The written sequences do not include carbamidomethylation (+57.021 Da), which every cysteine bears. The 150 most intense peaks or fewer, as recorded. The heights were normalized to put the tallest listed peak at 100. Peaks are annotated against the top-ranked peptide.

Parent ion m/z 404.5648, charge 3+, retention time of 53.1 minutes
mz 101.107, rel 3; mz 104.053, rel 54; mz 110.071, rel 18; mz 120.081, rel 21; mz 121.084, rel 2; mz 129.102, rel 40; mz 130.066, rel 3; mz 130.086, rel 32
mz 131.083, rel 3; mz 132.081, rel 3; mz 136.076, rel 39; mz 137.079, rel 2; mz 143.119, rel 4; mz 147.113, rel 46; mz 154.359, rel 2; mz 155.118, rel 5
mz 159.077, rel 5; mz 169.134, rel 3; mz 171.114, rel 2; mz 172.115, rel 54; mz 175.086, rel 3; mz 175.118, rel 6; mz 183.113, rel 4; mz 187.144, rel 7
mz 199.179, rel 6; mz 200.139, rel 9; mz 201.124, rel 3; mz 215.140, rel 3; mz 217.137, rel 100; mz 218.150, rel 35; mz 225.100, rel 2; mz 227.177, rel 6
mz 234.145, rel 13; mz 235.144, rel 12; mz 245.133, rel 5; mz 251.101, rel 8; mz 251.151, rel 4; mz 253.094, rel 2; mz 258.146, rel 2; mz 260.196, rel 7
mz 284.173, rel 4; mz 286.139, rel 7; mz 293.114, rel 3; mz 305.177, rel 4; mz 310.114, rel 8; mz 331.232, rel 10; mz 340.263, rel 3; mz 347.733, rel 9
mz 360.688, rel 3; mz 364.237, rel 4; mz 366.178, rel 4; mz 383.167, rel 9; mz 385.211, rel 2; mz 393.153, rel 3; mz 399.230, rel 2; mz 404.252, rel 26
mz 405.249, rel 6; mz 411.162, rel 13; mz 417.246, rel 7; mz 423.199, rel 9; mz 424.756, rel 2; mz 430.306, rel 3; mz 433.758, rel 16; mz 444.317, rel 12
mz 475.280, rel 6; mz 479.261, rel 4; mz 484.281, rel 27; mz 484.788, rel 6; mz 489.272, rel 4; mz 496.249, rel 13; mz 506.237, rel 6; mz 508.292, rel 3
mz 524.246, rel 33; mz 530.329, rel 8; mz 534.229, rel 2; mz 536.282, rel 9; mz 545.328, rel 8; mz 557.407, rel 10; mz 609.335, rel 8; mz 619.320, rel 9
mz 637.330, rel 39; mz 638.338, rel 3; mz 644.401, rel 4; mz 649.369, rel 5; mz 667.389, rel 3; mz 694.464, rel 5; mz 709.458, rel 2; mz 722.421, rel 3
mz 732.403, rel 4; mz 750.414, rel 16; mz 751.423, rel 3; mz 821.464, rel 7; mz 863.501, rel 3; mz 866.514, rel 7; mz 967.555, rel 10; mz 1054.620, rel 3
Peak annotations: 101.107 -> imm K; 104.053 -> imm M; 110.071 -> imm H; 129.102 -> y1-H2O; 130.086 -> y1-NH3; 131.083 -> int(TG-CO); 147.113 -> y1; 159.077 -> int(TG); 187.144 -> int(IT-CO); 199.179 -> int(LL-CO); 200.139 -> y2-H2O; 201.124 -> y2-NH3; 215.140 -> int(IT); 217.137 -> a2; 218.150 -> y2; 225.100 -> int(DH-CO); 227.177 -> int(LL); 245.133 -> b2; 251.151 -> int(HL); 253.094 -> int(DH); 310.114 -> int(GDH); 331.232 -> y3; 347.733 -> y6++; 364.237 -> int(HLL); 366.178 -> int(DHL); 411.162 -> int(TGDH); 423.199 -> int(GDHL); 424.756 -> y8-H2O++; 433.758 -> y8++; 444.317 -> y4; 475.280 -> y9-H2O++; 479.261 -> int(DHLL); 484.281 -> y9++; 557.407 -> y5; 694.464 -> y6; 866.514 -> y8; 967.555 -> y9
First choice: MITGDHLLIAK [0.99]
Mods: none
Matched intensity: 53%
Cleavages seen: 8 of 10
Residues the ladder does not order: M1-I2, G4-D5

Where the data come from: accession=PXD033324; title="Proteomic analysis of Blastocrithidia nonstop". Protein digestion was performed with trypsin. Fragmentation by HCD; spectra measured on LTQ Orbitrap Elite.